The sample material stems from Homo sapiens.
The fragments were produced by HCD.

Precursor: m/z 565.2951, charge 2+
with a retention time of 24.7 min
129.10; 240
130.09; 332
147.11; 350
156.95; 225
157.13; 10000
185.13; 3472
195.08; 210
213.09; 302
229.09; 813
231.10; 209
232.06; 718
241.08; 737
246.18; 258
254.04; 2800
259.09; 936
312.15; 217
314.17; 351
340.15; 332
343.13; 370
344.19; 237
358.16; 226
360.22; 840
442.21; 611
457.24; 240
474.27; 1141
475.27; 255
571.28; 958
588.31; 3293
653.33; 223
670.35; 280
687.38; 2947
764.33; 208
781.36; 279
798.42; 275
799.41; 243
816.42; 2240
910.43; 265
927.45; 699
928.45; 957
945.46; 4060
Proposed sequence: AIEEVNNNVK
Probability correct: 0.99
Monoisotopic mass: 1128.5775 Da
Precursor error: -1.6 ppm
From protein: ADP-ribosylation factor-binding protein GGA1 (GGA1, Q9UJY5)
Species: Homo sapiens
Residues the ladder does not order: A1-I2
Peak assignments: 157.13: a(2)+; 945.46: y(8)+; 185.13: b(2)+; 588.31: y(5)+; 687.38: y(6)+; 816.42: y(7)+; 474.27: y(4)+; 571.28: y(5)-NH3+; 928.45: y(8)-NH3+; 259.09: EE internal; 360.22: y(3)+; 229.09: NN internal; 241.08: EE-H2O internal; 927.45: y(8)-H2O+; 442.21: VNNN internal; 343.13: NNN internal; 314.17: b(3)+; 147.11: y(1)+; 130.09: y(1)-NH3+; 340.15: EEV-H2O internal; 670.35: y(6)-NH3+; 798.42: y(7)-H2O+; 246.18: y(2)+; 129.10: y(1)-H2O+; 457.24: y(4)-NH3+; 344.19: y(6)++; 358.16: EEV internal; 231.10: EE-CO internal